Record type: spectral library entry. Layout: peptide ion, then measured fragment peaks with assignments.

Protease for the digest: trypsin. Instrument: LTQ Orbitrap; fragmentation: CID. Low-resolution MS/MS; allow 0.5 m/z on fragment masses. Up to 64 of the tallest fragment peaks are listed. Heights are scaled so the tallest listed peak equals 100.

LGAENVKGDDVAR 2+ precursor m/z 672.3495
	242.2 = 3% b3
	345.3 = 38% y3
	346.3 = 7%
	353.3 = 3% b4-H2O
	371.3 = 3% b4
	380.7 = 4%
	437.2 = 2%
	438.4 = 5%
	450.2 = 3%
	454.4 = 3%
	460.4 = 37% y4
	461.5 = 7% y4 13C
	465.3 = 3%
	468.2 = 6% b5-NH3
	469.2 = 3%
	478.5 = 7%
	479.5 = 2%
	485.3 = 3% b5
	487.4 = 17% y9++
	495.3 = 3%
	496.2 = 7%
	538.7 = 3%
	539.4 = 12%
	542.9 = 8% y10-H2O++
	549.2 = 5%
	552.1 = 10% y10++
	556.3 = 3%
	567.2 = 21%
	575.4 = 6% y5
	576.4 = 3% y5 13C
	584.4 = 18% b6
	585.5 = 4% b6 13C
	587.4 = 15% y11++
	588.1 = 7%
	616.0 = 28% y12++
	622.1 = 3%
	627.2 = 3%
	632.4 = 100% y6
	633.4 = 18% y6 13C
	640.2 = 2%
	654.6 = 14%
	655.6 = 5%
	660.4 = 3%
	662.8 = 5%
	663.8 = 72% parent-H2O++
	664.6 = 12%
	712.5 = 8% b7
	742.5 = 3%
	760.5 = 81% y7
	761.6 = 24% y7 13C
	859.6 = 27% y8
	860.7 = 9% y8 13C
	884.5 = 21% b9
	885.5 = 8% b9 13C
	956.7 = 7%
	973.6 = 21% y9
	974.7 = 11% y9 13C
	982.6 = 3% b10-NH3
	999.5 = 40% b10
	1000.5 = 13% b10 13C
	1098.6 = 3% b11
	1169.4 = 7%
	1170.1 = 3%
	1170.8 = 3%
ID confidence: very strong

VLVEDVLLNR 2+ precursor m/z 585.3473
	185.1 = 6% a2
	213.2 = 18% b2
	267.3 = 6%
	272.2 = 7% y2-NH3
	289.2 = 41% y2
	312.2 = 7% b3
	316.2 = 5%
	402.4 = 57% y3
	441.3 = 9% b4
	470.4 = 5%
	479.4 = 17% y8++
	485.0 = 6%
	486.0 = 6%
	495.3 = 12%
	496.1 = 38%
	515.4 = 42% y4
	516.5 = 5% y4 13C
	527.3 = 6%
	538.4 = 5% b5-H2O
	540.8 = 5%
	541.5 = 6%
	544.6 = 5%
	545.4 = 6%
	546.4 = 10%
	549.9 = 10%
	553.9 = 6%
	556.3 = 9% b5
	557.6 = 5%
	558.6 = 6%
	560.8 = 6%
	562.8 = 14%
	563.7 = 16%
	566.6 = 18%
	567.4 = 16%
	568.3 = 6%
	569.4 = 5%
	572.6 = 20%
	573.4 = 9%
	575.7 = 20%
	576.6 = 44% parent-H2O++
	614.5 = 15% y5
	637.3 = 9% b6-H2O
	652.6 = 7%
	653.5 = 7%
	655.4 = 20% b6
	667.6 = 7%
	669.4 = 5%
	675.2 = 6%
	712.6 = 5%
	729.5 = 32% y6
	731.7 = 10%
	762.4 = 6%
	768.4 = 44% b7
	811.3 = 6%
	831.7 = 5%
	858.5 = 71% y7
	881.4 = 30%
	957.6 = 100% y8
	958.8 = 9% y8 13C
	968.6 = 13%
	969.7 = 5%
	995.5 = 8%
	1022.5 = 12%
	1023.6 = 6%
ID confidence: very strong

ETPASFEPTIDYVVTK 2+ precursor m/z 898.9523
	347.4 = 2%
	381.1 = 2% b4-H2O
	450.1 = 2%
	468.3 = 3% b5-H2O
	532.3 = 5%
	597.3 = 8%
	598.3 = 2%
	609.4 = 1% y5
	615.3 = 6% b6-H2O
	633.3 = 3% b6
	724.5 = 4% y6
	726.4 = 3% y13-H2O++
	744.4 = 11% b7-H2O
	745.4 = 3% b7-H2O 13C
	762.3 = 8% b7
	763.3 = 2% b7 13C
	775.2 = 5%
	784.2 = 100% y14++
	785.3 = 3%
	872.2 = 1%
	881.2 = 16%
	1035.6 = 40% y9
	1036.6 = 15% y9 13C
	1037.6 = 2%
	1055.3 = 1%
	1146.5 = 1%
	1164.6 = 22% y10
	1165.7 = 9% y10 13C
	1311.7 = 10% y11
	1312.7 = 5% y11 13C
	1398.6 = 5% y12
	1399.7 = 3% y12 13C
	1450.5 = 1%
	1531.5 = 1%
	1549.6 = 1%
ID confidence: very strong

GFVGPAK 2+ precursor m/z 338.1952
	120.1 = 3% F immonium
	147.2 = 2% y1
	177.1 = 31% a2
	205.0 = 40% b2
	236.2 = 2%
	259.1 = 7%
	304.2 = 17% b3
	315.3 = 4% y3
	319.4 = 1%
	320.2 = 2%
	321.3 = 1%
	329.0 = 6%
	361.2 = 2% b4
	372.3 = 48% y4
	471.4 = 100% y5
	529.3 = 3% b6
ID confidence: very strong